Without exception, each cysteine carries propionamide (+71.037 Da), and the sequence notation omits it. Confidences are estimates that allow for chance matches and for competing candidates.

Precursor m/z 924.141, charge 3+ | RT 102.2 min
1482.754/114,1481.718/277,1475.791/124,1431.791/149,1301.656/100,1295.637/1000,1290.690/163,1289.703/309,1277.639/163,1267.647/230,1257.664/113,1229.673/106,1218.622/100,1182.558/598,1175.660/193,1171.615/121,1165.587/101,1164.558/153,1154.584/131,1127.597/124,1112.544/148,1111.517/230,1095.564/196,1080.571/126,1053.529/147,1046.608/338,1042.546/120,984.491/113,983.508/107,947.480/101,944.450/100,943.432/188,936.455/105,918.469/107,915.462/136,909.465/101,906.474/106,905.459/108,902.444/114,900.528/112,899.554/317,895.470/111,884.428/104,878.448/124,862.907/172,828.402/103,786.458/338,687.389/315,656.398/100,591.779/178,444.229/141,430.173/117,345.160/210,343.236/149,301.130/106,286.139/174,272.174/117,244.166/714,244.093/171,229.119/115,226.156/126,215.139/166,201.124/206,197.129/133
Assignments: 244.17 y2 | 343.24 y3 | 687.39 y6 | 786.46 y7 | 899.55 y8 | 1046.61 y9 | 1175.66 y10 | 1289.70 y11 | 1475.79 y12 | 828.40 b6 | 943.43 b7 | 1111.52 b9 | 1182.56 b10 | 591.78 b10^2 | 1295.64 b11 | 1481.72 b12 | 862.91 b14^2 | 936.46 b15^2 | 226.16 y2-18 | 1164.56 b10-18 | 1277.64 b11-18 | 215.14 a2 | 1267.65 a11 | 918.47 p-17^3 | 197.13 int. VP | 201.12 int. LD-28 | 229.12 int. LD | 244.09 int. DQ | 301.13 int. WN | 345.16 int. VMN | 430.17 int. DQW | 444.23 int. VMNV
Candidate sequences:
1. ELDQWRDPAALWNEFLVMNVVPK (0.99)
Modifications: none
Calculated mass: 2769.3949 Da
Share of listed intensity explained: 67%
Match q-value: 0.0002
From protein: Sacsin (SACS, Q9NZJ4)
Measured neutral mass: 2769.401 Da
Residues the ladder does not order: E1-R6, P8-A9, M18-V20, P22-K23

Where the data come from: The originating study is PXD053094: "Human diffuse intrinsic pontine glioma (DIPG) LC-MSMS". The sample was taken from Homo sapiens. Digested with trypsin. Instrument: Q Exactive HF, HCD.